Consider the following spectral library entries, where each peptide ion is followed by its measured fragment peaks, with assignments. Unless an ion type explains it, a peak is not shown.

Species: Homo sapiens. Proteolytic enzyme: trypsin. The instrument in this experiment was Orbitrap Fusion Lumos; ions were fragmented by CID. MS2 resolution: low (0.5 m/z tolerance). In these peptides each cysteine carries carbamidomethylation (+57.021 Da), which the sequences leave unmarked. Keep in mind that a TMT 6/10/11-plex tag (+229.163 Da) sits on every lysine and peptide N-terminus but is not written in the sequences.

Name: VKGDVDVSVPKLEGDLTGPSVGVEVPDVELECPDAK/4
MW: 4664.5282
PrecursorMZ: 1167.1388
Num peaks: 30
447.44 62 y(2)
537.01 33 b(6)²⁺
659.39 117 y(4)
660.38 66 y(4) isotope
679.44 31 b(9)²⁺
751.62 139 y(11)²⁺
819.43 190 y(5)
820.53 60 y(5) isotope
943.55 22 y(15)²⁺
946.86 110 b(22)³⁺
948.45 100 y(6)
949.35 31 y(6) isotope
979.86 98 b(23)³⁺
1022.92 540 b(24)³⁺
1056.01 999 b(14)²⁺ or b(25)³⁺
1061.48 56 y(7)
1062.46 48 y(7) isotope
1190.62 65 y(8)
1191.60 60 y(8) isotope
1202.79 129 b(29)³⁺
1220.99 105 b(17)²⁺ or y(21)²⁺
1240.46 188 b(18)-H2O²⁺ or b(30)³⁺
1249.44 27 b(18)²⁺
1289.73 29 y(9)
1306.88 51 y(23)²⁺
1336.83 346 b(32)³⁺
1357.80 17 b(9)
1483.72 26 y(11)-H2O
1501.78 313 y(11)
1502.83 245 y(11) isotope
P(correct): 0.98

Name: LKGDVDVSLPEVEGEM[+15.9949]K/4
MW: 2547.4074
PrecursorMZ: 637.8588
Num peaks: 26
262.15 53 y(2)²⁺
355.26 142 y(4)²⁺
376.31 201 y(1)
377.32 31 y(1) isotope
419.76 101 y(5)²⁺
469.27 72 y(6)²⁺
523.34 260 y(2)
524.22 50 y(2) isotope
582.51 162 y(8)²⁺
593.65 118 b(7)²⁺
652.38 75 y(3)
653.35 15 y(3) isotope
684.63 137 b(9)-H2O²⁺
691.39 36 y(4)-H2O
693.59 999 b(9)²⁺
709.40 212 y(4)
710.45 62 y(4) isotope
806.71 415 b(11)²⁺
820.46 32 y(5)-H2O
821.45 14 y(5)-H2O isotope
838.47 87 y(5)
839.41 29 y(5) isotope
856.25 507 b(12)²⁺
920.75 785 b(13)²⁺
949.28 144 b(14)²⁺
1013.66 32 b(15)²⁺
P(correct): 0.99

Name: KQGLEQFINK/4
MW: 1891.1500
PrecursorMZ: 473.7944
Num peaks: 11
302.32 123 y(3)²⁺
376.29 277 y(1)
443.28 202 b(4)²⁺
490.32 878 y(2)
491.32 264 y(2) isotope
504.40 178 y(6)²⁺
571.86 328 b(6)²⁺
603.43 77 y(3)
604.39 35 y(3) isotope
645.38 999 b(7)²⁺
702.15 173 b(8)²⁺
P(correct): 0.99